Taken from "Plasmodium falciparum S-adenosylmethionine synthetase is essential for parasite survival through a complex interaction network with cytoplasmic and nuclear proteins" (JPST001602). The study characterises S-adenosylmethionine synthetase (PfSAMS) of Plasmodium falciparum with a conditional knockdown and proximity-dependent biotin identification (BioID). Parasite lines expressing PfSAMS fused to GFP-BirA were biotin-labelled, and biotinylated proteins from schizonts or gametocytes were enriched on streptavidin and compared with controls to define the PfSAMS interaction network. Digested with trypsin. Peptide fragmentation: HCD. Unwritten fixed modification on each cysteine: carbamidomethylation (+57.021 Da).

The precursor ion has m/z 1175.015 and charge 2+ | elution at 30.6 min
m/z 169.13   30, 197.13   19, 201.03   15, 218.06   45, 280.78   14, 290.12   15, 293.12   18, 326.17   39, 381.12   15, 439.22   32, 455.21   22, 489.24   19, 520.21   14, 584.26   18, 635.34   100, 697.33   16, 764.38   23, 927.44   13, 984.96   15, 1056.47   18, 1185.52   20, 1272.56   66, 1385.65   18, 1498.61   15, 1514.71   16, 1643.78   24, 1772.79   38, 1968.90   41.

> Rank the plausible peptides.
GCYPVEEEISEEYEPVYEK
Certainty: 0.99
Runners-up: none found

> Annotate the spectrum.
- PV-28 internal, 169.13
- PV internal, 197.13
- b2, 218.06
- EY internal, 293.12
- PVE internal, 326.17
- b3, 381.12
- y3, 439.22
- PVEE internal, 455.21
- YPVE internal, 489.24
- y9-18^2, 584.26
- y5, 635.34
- y6, 764.38
- y7, 927.44
- y16^2, 984.96
- y8, 1056.47
- y9, 1185.52
- y10, 1272.56
- y11, 1385.65
- y12, 1514.71
- y14, 1772.79
- y16, 1968.90